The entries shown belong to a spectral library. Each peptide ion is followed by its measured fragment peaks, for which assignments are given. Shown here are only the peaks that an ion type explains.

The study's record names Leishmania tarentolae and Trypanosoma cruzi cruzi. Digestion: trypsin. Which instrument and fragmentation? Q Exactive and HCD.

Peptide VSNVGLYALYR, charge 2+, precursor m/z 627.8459
855.472 (I=100)(y7) 87.056 (I=51)(imm. N) 136.076 (I=49)(imm. Y) 175.119 (I=33)(y1) 301.151 (I=32)(b3) 186.124 (I=31)(NV-CO internal)
685.366 (I=21)(y5) 283.139 (I=18)(b3-H2O) 159.113 (I=17)(a2) 187.107 (I=17)(b2) 954.540 (I=15)(y8) 522.302 (I=13)(y4)
1068.587 (I=13)(y9) 202.082 (I=12)(SN internal) 214.118 (I=9)(NV internal) 169.097 (I=9)(b2-H2O)
P(correct): 99%

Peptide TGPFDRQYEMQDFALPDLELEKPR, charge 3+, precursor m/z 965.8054
1096.599 (I=100)(y9) 734.812 (I=17)(b12++) 548.803 (I=16)(y9++) 1209.684 (I=14)(y10) 1094.489 (I=13)(b9) 884.520 (I=11)(y7)
1799.806 (I=11)(b15) 1280.719 (I=11)(y11) 1225.531 (I=8)(b10) 1468.614 (I=8)(b12) 642.393 (I=7)(y5) 999.546 (I=7)(y8)
400.266 (I=7)(y3) 1686.719 (I=6)(b14) 771.438 (I=6)(y6) 272.171 (I=6)(y2) 375.133 (I=6)(MQD internal) 244.092 (I=4)(QD internal)
529.309 (I=4)(y4) 213.087 (I=4)(PD internal) 808.345 (I=4)(b13++) 1771.803 (I=4)(a15) 1542.816 (I=3)(y13) 605.345 (I=3)(y10++)
1353.586 (I=3)(b11) 677.299 (I=3)(b11++) 843.861 (I=3)(b14++) 334.139 (I=3)(DFA internal) 802.383 (I=3)(b7) 455.213 (I=3)(PDLE internal)
260.106 (I=3)(MQ internal) 326.170 (I=3)(LPD internal) 726.302 (I=2)(b12-NH3++) 547.748 (I=2)(b9++)
P(correct): 99%

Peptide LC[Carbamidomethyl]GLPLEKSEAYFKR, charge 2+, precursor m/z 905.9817
331.144 (I=100)(b3) 1367.733 (I=73)(y11) 416.233 (I=34)(a4) 175.119 (I=29)(y1) 274.122 (I=22)(b2) 900.454 (I=19)(y7)
340.187 (I=16)(PLE internal) 1028.555 (I=13)(y8) 183.150 (I=12)(LP-CO internal) 684.378 (I=12)(y5) 211.144 (I=9)(LP internal) 468.283 (I=9)(PLEK internal)
1157.600 (I=8)(y9) 246.128 (I=7)(a2) 136.076 (I=7)(imm. Y) 444.228 (I=7)(b4) 303.214 (I=6)(y2)
P(correct): 99%

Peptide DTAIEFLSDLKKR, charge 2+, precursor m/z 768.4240
270.108 (I=100)(b3-H2O) 288.119 (I=98)(b3) 120.081 (I=85)(imm. F) 1135.638 (I=78)(y9) 199.071 (I=64)(b2-H2O) 1006.597 (I=61)(y8)
175.119 (I=53)(y1) 746.455 (I=53)(y6) 544.389 (I=33)(y4) 189.086 (I=28)(a2) 401.208 (I=26)(b4)
P(correct): 99%

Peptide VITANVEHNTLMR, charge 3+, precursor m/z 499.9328
185.165 (I=100)(a2) 771.393 (I=35)(y6) 900.436 (I=31)(y7) 287.135 (I=25)(TAN internal) 175.119 (I=22)(y1) 145.097 (I=21)(TA-CO internal)
173.092 (I=21)(TA internal) 634.333 (I=20)(y5) 213.160 (I=19)(b2) 110.071 (I=15)(imm. H) 186.124 (I=14)(NV-CO internal) 643.318 (I=13)(y11++)
386.202 (I=12)(y6++) 215.139 (I=10)(IT internal) 1113.537 (I=8)(y9) 186.087 (I=8)(AN internal) 306.161 (I=5)(y2) 214.119 (I=5)(NV internal)
520.291 (I=5)(y4) 557.276 (I=4)(y9++) 187.144 (I=4)(IT-CO internal) 592.795 (I=3)(y10++) 419.243 (I=3)(y3) 634.806 (I=3)(y11-NH3++)
343.164 (I=3)(NVE internal)
P(correct): 99%